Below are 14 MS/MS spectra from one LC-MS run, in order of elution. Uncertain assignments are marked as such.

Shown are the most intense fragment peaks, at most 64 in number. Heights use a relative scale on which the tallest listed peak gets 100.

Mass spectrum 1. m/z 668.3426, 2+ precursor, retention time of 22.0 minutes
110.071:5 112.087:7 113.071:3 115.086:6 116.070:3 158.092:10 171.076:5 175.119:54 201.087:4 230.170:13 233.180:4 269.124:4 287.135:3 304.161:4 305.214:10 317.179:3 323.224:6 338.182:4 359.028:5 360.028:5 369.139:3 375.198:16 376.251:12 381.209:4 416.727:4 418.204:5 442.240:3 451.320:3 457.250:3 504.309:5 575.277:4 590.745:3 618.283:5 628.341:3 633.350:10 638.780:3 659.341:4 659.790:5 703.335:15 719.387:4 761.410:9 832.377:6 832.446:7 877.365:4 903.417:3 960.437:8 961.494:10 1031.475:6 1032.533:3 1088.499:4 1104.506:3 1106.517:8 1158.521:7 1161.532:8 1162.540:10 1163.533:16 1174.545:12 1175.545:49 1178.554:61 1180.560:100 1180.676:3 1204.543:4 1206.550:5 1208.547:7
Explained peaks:
- Imm-R-NH3, 112.087
- y_1-NH3, 158.092
- y_1, 175.119
- y_2-NH3, 287.135
- y_2, 304.161
- tag ion, 305.214
- y_3, 375.198
- b_1, 376.251
- b_2, 504.309
- y_5, 575.277
- b_3, 633.350
- precursor-H2O++, 659.341
- y_6, 703.335
- b_4, 761.410
- y_7, 832.377
- b_5, 832.446
- y_8, 960.437
- b_6, 961.494
- b_7, 1032.533
First choice: (+304.21)-AQQ(+0.98)QAEAER
Estimated confidence: 99%

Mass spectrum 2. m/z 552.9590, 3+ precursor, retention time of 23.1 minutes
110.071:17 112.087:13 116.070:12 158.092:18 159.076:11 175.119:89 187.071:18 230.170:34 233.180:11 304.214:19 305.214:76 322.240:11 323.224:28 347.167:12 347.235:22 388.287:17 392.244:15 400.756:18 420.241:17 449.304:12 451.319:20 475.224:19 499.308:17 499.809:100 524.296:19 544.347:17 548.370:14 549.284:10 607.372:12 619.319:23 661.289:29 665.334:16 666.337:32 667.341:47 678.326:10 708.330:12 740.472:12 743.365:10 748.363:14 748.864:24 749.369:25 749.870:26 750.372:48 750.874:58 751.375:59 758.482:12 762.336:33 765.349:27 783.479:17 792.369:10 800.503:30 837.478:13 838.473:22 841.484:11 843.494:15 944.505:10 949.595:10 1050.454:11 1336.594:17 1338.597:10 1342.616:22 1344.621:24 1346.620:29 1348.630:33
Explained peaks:
- Imm-R-NH3, 112.087
- y_1-NH3, 158.092
- y_1, 175.119
- y_2++, 304.214
- tag ion, 305.214
- a_1, 392.244
- b_1, 420.241
- b_2, 549.284
- y_7++, 619.319
- b_3, 678.326
- b_4, 792.369
- b_6, 1050.454
First choice: (+304.21)-DEQ(+0.98)NEEK(+304.21)R
Estimated confidence: 95%
Other contenders: (+304.21)-DEQN(+0.98)EEK(+304.21)R (5%)

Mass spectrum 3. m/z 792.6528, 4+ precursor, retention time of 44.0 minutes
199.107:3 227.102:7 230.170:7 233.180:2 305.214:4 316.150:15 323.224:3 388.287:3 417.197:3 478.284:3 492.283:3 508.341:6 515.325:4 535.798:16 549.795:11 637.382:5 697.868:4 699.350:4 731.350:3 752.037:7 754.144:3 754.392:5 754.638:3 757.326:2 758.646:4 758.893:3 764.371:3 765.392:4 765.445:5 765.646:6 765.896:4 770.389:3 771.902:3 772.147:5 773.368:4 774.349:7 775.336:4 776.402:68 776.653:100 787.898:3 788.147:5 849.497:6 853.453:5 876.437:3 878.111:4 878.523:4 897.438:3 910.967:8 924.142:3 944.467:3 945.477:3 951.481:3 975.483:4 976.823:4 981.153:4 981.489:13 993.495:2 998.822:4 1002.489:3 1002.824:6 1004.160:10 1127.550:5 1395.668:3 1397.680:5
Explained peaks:
- tag ion, 305.214
- y_3, 316.150
- y_4, 417.197
- b_6++, 492.283
- b_2-NH3, 515.325
- b_7++, 549.795
- b_10++, 731.350
- b_17+++, 773.368
- precursor-CH4SO++++, 776.402
- precursor-CH4SO++++ M+1, 776.653
- precursor-H2O++++, 787.898
- precursor-NH3++++, 788.147
- y_5, 849.497
- y_12++, 853.453
- y_13++, 910.967
First choice: (+304.21)-ARPPQEDM(+15.99)TDREQLTNDK(+304.21)TPEA at M+1
Estimated confidence: 90%

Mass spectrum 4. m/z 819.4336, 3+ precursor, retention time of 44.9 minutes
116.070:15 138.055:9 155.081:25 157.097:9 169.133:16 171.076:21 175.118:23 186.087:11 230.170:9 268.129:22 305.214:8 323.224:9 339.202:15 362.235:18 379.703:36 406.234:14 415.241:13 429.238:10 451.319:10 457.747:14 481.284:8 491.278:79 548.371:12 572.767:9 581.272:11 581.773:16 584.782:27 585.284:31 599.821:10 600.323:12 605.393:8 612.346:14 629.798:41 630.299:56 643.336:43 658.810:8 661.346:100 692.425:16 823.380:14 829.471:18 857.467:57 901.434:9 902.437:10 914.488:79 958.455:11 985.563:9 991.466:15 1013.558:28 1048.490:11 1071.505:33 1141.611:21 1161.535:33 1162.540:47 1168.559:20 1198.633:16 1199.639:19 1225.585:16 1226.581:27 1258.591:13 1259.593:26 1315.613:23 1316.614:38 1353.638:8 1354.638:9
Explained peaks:
- internal-P(+15.99)GP, 268.129
- tag ion, 305.214
- b_1, 362.235
- y_1, 451.319
- b_2, 491.278
- b_4-H2O, 643.336
- b_4, 661.346
- a_6, 829.471
- b_6, 857.467
- b_7, 914.488
- a_8, 985.563
- b_8, 1013.558
- b_9, 1141.611
- b_10, 1198.633
- b_10 M+1, 1199.639
First choice: (+304.21)-GEP(+15.99)GPVGVQGPP(+15.99)GPAGEEGK(+304.21)
Estimated confidence: 35%
Other contenders: another sequence or form (65%)

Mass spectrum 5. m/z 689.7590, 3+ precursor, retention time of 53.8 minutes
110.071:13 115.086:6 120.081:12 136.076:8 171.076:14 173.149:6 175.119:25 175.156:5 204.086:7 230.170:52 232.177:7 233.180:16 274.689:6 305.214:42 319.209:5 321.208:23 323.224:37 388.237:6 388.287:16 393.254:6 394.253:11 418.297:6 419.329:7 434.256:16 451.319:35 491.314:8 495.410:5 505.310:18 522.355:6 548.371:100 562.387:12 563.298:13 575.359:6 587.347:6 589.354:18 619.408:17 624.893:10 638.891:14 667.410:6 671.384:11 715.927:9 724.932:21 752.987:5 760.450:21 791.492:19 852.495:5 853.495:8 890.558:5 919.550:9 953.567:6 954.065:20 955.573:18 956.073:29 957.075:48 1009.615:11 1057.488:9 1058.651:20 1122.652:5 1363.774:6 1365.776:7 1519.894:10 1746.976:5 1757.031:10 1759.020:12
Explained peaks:
- y_2++, 274.689
- tag ion, 305.214
- b_1, 434.256
- y_1, 451.319
- b_3++, 505.310
- y_2, 548.371
- b_5++, 589.354
- y_3, 619.408
- b_6++, 638.891
- b_8-H2O++, 715.927
- b_8++, 724.932
- b_9++, 760.450
- y_5, 791.492
- y_6, 890.558
- b_3, 1009.615
- y_8, 1058.651
- b_9, 1519.894
First choice: (+304.21)-EE(+14.02)K(+304.21)PAVTAAPK(+304.21)
Estimated confidence: 90%

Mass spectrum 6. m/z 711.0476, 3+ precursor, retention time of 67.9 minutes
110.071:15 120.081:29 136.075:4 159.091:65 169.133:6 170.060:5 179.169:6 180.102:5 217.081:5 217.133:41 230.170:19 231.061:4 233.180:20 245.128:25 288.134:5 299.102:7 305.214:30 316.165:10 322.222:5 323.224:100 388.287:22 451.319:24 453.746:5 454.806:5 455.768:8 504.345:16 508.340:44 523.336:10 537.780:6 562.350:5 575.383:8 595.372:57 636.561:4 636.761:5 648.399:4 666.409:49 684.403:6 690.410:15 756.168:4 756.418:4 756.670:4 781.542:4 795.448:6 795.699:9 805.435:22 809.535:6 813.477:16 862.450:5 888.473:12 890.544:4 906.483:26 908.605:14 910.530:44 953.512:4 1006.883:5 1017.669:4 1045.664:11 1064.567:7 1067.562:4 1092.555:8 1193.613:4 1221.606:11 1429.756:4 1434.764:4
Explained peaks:
- Imm-F, 120.081
- Imm-W, 159.091
- internal-DT, 217.081
- internal-PF-CO, 217.133
- internal-DD, 231.061
- internal-PF, 245.128
- internal-TW, 288.134
- tag ion, 305.214
- internal-PFA, 316.165
- y_1, 451.319
- b_6++, 453.746
- y_6++, 455.768
- b_2, 504.345
- y_2, 508.340
- b_7-H2O++, 537.780
- b_3, 575.383
- y_3, 595.372
- y_4-H2O, 648.399
- y_4, 666.409
- b_4, 690.410
- b_5, 805.435
- y_5, 813.477
- b_6-H2O, 888.473
- b_6, 906.483
- y_6, 910.530
- a_7, 1064.567
- b_7, 1092.555
- a_8, 1193.613
- b_8, 1221.606
First choice: K(+304.21)AADDTWEPFASGK(+304.21)
Estimated confidence: 98%

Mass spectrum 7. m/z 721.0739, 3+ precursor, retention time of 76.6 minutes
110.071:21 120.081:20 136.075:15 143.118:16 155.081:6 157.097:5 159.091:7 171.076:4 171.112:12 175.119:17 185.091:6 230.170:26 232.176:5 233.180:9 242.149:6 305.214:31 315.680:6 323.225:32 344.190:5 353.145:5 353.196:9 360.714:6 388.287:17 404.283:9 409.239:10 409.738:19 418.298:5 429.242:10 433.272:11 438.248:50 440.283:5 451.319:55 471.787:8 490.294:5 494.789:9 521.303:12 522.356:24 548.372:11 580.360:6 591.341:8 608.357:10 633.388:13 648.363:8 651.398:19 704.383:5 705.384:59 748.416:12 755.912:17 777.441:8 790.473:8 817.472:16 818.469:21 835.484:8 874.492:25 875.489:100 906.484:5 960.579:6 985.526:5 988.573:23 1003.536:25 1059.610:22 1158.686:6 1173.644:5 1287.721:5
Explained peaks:
- internal-GL-CO, 143.118
- internal-GP, 155.081
- internal-GL, 171.112
- internal-GLA, 242.149
- tag ion, 305.214
- internal-EGPS(-18.01), 353.145
- y_4++, 360.714
- y_5++, 409.239
- y_6-NH3++, 429.242
- b_2, 433.272
- y_1, 451.319
- b_3, 490.294
- y_2, 522.356
- b_4, 591.341
- y_3-H2O, 633.388
- b_5, 648.363
- y_3, 651.398
- b_6, 705.384
- a_7, 790.473
- y_5, 817.472
- b_7, 818.469
- y_6, 874.492
- b_8, 875.489
- a_9, 960.579
- y_7-H2O, 985.526
- b_9, 988.573
- y_7, 1003.536
- b_10, 1059.610
- b_11, 1158.686
- y_9, 1173.644
- b_12, 1287.721
First choice: (+304.21)-GAGTGGLGLAVEGPS(-18.01)EAK(+304.21)
Estimated confidence: 85%
Other contenders: another sequence or form (15%)

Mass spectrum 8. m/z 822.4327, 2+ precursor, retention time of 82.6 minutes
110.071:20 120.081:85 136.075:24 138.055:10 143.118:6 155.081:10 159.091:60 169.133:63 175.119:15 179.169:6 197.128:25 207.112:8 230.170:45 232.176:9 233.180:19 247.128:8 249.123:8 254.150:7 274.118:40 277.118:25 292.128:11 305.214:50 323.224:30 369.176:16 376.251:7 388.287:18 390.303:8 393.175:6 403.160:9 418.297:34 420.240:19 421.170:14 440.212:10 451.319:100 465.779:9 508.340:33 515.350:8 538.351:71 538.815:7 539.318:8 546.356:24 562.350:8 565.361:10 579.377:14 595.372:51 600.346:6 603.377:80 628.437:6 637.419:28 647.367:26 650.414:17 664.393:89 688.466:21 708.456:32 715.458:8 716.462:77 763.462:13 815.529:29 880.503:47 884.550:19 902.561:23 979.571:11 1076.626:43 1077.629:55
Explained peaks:
- Imm-F, 120.081
- internal-PVG, 254.150
- b_3-H2O, 274.118
- b_3, 292.128
- tag ion, 305.214
- internal-PVGD, 369.176
- a_4, 393.175
- b_4-H2O, 403.160
- b_4, 421.170
- internal-PVGDA, 440.212
- y_1, 451.319
- y_2, 538.351
- y_8++, 538.815
- y_8++ M+1, 539.318
- y_3, 637.419
- y_4, 708.456
- y_6, 880.503
- y_7, 979.571
- y_8, 1076.626
- y_8 M+1, 1077.629
First choice: GSFEFPVGDAVSK(+304.21)
Estimated confidence: 99%

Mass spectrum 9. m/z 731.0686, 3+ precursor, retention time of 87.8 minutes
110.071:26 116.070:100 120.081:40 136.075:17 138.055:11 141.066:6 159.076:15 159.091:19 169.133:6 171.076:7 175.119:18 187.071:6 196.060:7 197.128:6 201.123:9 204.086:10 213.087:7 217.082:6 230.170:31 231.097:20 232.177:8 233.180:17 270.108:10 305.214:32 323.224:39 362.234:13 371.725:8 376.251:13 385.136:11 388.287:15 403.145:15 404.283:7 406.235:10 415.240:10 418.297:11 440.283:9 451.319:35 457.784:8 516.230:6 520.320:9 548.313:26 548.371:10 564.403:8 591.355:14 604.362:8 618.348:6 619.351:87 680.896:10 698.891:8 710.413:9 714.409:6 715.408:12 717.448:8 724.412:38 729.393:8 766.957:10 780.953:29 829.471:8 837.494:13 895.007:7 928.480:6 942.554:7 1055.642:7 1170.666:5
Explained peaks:
- y_1, 116.070
- internal-N(+0.98)A-CO, 159.076
- Imm-W, 159.091
- internal-N(+0.98)A, 187.071
- internal-SI, 201.123
- y_2-H2O, 213.087
- internal-TD, 217.082
- y_2, 231.097
- tag ion, 305.214
- b_1, 362.234
- internal-N(+0.98)ATD, 403.145
- a_2, 520.320
- b_2, 548.313
- a_3, 591.355
- b_3, 619.351
- b_7++, 680.896
- b_8-H2O++, 715.408
- b_8++, 724.412
- y_11-H2O++, 729.393
- b_9++, 780.953
- internal-PPDK(+304.21)S, 829.471
- b_10++, 837.494
- b_11++, 895.007
- b_6, 928.480
- internal-PPDK(+304.21)SI, 942.554
First choice: (+304.21)-GWAPPDK(+304.21)SIIN(+0.98)ATDP
Estimated confidence: 98%

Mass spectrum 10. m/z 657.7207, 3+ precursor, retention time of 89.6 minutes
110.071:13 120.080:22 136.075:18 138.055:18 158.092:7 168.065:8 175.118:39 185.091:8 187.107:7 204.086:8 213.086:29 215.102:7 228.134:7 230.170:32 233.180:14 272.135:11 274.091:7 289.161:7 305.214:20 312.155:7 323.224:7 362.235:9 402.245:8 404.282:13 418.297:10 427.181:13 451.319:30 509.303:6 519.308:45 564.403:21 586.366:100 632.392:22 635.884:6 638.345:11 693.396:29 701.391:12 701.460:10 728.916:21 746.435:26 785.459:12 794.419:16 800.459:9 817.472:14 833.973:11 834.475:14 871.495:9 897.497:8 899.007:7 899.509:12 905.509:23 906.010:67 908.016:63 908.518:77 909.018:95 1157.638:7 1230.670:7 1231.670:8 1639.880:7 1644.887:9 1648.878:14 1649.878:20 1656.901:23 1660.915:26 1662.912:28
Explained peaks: -
First choice: no reliable match

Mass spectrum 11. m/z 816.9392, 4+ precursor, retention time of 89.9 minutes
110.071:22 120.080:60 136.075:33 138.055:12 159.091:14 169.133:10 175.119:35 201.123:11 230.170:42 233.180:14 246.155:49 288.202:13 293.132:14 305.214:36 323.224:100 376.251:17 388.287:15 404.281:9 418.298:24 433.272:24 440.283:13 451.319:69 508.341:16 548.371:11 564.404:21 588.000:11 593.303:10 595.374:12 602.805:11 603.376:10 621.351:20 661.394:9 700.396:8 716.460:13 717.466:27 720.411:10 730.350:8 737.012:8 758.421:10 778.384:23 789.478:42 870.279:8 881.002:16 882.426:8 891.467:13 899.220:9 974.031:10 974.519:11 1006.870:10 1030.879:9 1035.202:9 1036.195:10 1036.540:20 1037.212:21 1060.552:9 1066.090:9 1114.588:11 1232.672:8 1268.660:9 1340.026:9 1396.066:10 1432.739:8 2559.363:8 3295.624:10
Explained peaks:
- y_1, 175.119
- y_2, 246.155
- tag ion, 305.214
- b_1, 433.272
- b_2, 593.303
- b_4, 778.384
- y_13++, 881.002
- b_5, 891.467
- y_15++, 974.031
- b_22+++, 1006.870
- y_17++, 1066.090
First choice: (+304.21)-QC(+57.02)ANLQNAIADAEQRGELALK(+304.21)DAR at M+1
Estimated confidence: 90%

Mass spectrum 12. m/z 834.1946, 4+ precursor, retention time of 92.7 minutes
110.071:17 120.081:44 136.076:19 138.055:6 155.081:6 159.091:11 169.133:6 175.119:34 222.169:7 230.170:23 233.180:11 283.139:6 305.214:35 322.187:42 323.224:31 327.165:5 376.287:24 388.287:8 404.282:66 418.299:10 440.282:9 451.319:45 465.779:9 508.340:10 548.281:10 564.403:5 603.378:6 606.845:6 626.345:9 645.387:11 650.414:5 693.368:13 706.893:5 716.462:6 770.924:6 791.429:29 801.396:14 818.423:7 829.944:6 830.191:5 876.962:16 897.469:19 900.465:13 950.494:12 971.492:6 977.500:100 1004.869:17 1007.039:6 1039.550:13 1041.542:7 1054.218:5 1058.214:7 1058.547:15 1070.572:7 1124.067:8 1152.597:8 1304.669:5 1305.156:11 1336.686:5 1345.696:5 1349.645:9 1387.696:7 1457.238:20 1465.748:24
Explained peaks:
- Imm-F, 120.081
- internal-PG, 155.081
- y_1, 175.119
- tag ion, 305.214
- y_2, 322.187
- a_1, 376.287
- b_1, 404.282
- y_4, 548.281
- b_4, 645.387
- y_18+++, 693.368
- b_11++, 706.893
- b_12++, 770.924
- y_14++, 791.429
- y_7-NH3, 801.396
- y_7, 818.423
- precursor-NH3++++, 829.944
- precursor-NH3++++ M+1, 830.191
- b_14++, 876.962
- y_16++, 897.469
- y_8-NH3, 900.465
- b_15++, 950.494
- y_27+++, 977.500
- b_26+++, 1004.869
- b_16++, 1007.039
- y_18++, 1039.550
- b_17-H2O++, 1041.542
- y_10-NH3, 1070.572
- y_20-NH3++, 1124.067
- b_19++, 1152.597
- y_12-NH3, 1304.669
- y_24-NH3++, 1336.686
- y_27-NH3++, 1457.238
- y_27++, 1465.748
First choice: (+304.21)-VPGSPTNLAN(+0.98)RQPDFISFGLVGGRPEFR
Estimated confidence: 70%
Other contenders: (+304.21)-VPGSPTN(+0.98)LANRQPDFISFGLVGGRPEFR (20%); another sequence or form (10%)

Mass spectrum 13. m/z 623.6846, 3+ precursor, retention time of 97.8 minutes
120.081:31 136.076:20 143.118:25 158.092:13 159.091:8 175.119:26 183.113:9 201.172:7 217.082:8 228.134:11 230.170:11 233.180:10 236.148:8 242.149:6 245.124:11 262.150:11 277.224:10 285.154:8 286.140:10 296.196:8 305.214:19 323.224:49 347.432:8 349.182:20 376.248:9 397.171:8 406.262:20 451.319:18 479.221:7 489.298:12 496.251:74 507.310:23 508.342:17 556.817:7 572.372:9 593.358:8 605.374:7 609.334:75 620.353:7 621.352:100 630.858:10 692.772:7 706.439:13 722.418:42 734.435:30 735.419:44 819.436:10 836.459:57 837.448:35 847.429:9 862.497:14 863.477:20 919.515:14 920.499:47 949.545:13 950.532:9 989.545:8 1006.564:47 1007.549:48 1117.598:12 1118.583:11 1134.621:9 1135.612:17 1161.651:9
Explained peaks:
- Imm-F, 120.081
- y_1-NH3, 158.092
- y_1, 175.119
- internal-NI, 228.134
- y_2-NH3, 245.124
- y_2, 262.150
- internal-GIN, 285.154
- tag ion, 305.214
- y_3, 349.182
- b_1, 406.262
- y_4-NH3, 479.221
- b_2-H2O, 489.298
- y_4, 496.251
- b_2, 507.310
- a_3, 593.358
- y_5, 609.334
- b_3, 621.352
- a_4, 706.439
- y_6, 722.418
- b_4, 734.435
- y_7-NH3, 819.436
- y_7, 836.459
- b_5, 863.477
- b_6, 920.499
- y_8, 949.545
- y_9-NH3, 989.545
- y_9, 1006.564
- y_10-H2O, 1117.598
- y_10-NH3, 1118.583
- y_10, 1135.612
First choice: (+304.21)-TTNIQ(+0.98)GINLLFSSR
Estimated confidence: 75%
Other contenders: (+304.21)-TTNIQGIN(+0.98)LLFSSR (20%)

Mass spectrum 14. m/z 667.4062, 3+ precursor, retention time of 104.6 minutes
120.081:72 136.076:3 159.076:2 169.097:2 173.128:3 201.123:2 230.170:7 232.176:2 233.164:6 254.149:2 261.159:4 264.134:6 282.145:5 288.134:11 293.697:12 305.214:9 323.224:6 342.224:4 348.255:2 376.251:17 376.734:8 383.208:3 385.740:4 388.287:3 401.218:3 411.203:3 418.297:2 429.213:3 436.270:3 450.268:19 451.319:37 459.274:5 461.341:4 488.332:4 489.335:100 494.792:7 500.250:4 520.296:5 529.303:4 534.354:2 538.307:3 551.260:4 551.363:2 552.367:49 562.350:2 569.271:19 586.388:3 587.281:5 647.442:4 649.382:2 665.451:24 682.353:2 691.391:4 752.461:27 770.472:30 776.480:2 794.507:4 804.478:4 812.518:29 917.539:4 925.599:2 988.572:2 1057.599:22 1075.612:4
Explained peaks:
- Imm-F, 120.081
- internal-AS, 159.076
- internal-SI-CO, 173.128
- internal-SI, 201.123
- internal-IF-CO, 233.164
- internal-IF, 261.159
- internal-PPS-H2O, 264.134
- internal-PPS, 282.145
- tag ion, 305.214
- a_1, 348.255
- b_1, 376.251
- internal-PPSF, 429.213
- y_1, 451.319
- a_2, 461.341
- b_2, 489.335
- internal-PPSFA, 500.250
- y_2-H2O, 534.354
- y_2, 552.367
- b_3, 586.388
- internal-PPSFAS, 587.281
- y_3-H2O, 647.442
- y_3, 665.451
- b_5-H2O, 752.461
- b_5, 770.472
- y_4-H2O, 794.507
- y_12-NH3++, 804.478
- y_4, 812.518
- b_6, 917.539
- y_5, 925.599
- b_7, 988.572
- b_8-H2O, 1057.599
- b_8, 1075.612
First choice: (+304.21)-AIPPSFASIFLTK(+304.21)
Estimated confidence: 99%

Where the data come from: Source organism: Homo sapiens. The proteins underwent trypsin digestion. The fragmentation method was HCD, and the measurements were made on Orbitrap Exploris 480.